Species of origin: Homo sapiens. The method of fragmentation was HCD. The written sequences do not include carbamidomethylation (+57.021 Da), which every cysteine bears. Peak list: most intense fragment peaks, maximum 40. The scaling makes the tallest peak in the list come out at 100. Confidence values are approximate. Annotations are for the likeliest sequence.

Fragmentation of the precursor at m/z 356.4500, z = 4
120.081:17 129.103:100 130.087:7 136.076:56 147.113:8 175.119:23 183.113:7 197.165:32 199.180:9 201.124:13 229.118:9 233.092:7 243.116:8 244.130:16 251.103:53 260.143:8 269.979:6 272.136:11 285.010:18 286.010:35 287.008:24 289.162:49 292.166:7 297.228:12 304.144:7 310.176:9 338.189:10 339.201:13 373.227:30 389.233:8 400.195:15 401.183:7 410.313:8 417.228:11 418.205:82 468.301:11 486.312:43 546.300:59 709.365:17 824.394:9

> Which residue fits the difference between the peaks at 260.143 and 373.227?
Gap 113.084: leucine or isoleucine (L/I), residue mass 113.084.

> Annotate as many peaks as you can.
Y immonium: 136.08
y_1: 175.12
int(ID-CO): 201.12
int(ID): 229.12
b_2-NH3: 243.12
b_2: 260.14
y_2-NH3: 272.14
y_2: 289.16
int(YK): 292.17
b_3: 373.23
y_3-H2O: 400.20
y_3-NH3: 401.18
y_3: 418.21
b_4-H2O: 468.30
b_4: 486.31
y_4: 546.30
y_5: 709.37
y_6: 824.39

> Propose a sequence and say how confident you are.
KMLLIDYKENR (prob. 0.99)

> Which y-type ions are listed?
y1, y2, y3, y4, y5 and y6.

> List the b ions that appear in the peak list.
b2, b3 and b4.

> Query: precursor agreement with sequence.
Against the calculated m/z of 356.4498, the error is +0.6 ppm.

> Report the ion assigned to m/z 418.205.
It is y_3 at m/z 418.205: the last 3 residues (ENR), charge 1+.